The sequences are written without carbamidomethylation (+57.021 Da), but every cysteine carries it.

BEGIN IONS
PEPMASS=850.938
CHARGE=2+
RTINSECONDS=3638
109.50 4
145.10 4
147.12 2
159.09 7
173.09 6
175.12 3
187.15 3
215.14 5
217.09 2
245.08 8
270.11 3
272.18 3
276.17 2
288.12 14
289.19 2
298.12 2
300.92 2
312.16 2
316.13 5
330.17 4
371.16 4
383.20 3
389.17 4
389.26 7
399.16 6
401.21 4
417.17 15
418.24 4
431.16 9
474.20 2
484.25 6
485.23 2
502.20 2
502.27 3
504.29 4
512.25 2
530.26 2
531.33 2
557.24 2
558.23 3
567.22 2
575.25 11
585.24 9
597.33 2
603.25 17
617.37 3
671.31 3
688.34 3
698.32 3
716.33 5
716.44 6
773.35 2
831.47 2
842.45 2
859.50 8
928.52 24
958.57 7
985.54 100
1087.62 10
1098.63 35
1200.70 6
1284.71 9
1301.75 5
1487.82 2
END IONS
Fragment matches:
* 175.12 = y1
* 276.17 = y2
* 389.26 = y3
* 504.29 = y4
* 617.37 = y5
* 716.44 = y6
* 831.47 = y7
* 928.52 = y8
* 985.54 = y9
* 1098.63 = y10
* 1284.71 = y11
* 173.09 = b2
* 288.12 = b3
* 417.17 = b4
* 603.25 = b5
* 716.33 = b6
* 270.11 = b3-18
* 399.16 = b4-18
* 585.24 = b5-18
* 698.32 = b6-18
* 145.10 = a2
* 389.17 = a4
* 575.25 = a5
* 688.34 = a6
* 217.09 = DE-28 internal
* 245.08 = DE internal
* 298.12 = EW-18 internal
* 312.16 = PDV internal
* 316.13 = EW internal
* 383.20 = IGPD internal
* 431.16 = DEW internal
* 502.20 = ADEW internal
* 159.09 = imm. W
Proposed peptides: {"TADEWIGPDVLDLTR": 0.99}
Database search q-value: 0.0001; From protein: Coproporphyrin III ferrochelatase (hemH, A0A2X0R689); Neutral mass: 1699.861 Da; Order taken from the database: T1-A2
Probably co-isolated: ITDATLEVSQLIEAAK (2+, m/z 851.48): y1 147.12, b2 215.14, y3 289.19, b3 330.17, b4 401.21, y4 418.24, y8 859.50, y9 958.57, y10 1087.62, y11 1200.70, y12 1301.75, y14 1487.82

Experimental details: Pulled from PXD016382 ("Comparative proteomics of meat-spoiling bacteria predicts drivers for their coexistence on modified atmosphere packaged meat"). Sample details: material: bacterial cells; medium: meat simulation medium; time: exponential growth phase. The sample was digested using trypsin. Spectra were acquired by HCD fragmentation; the instrument was Q Exactive HF-X.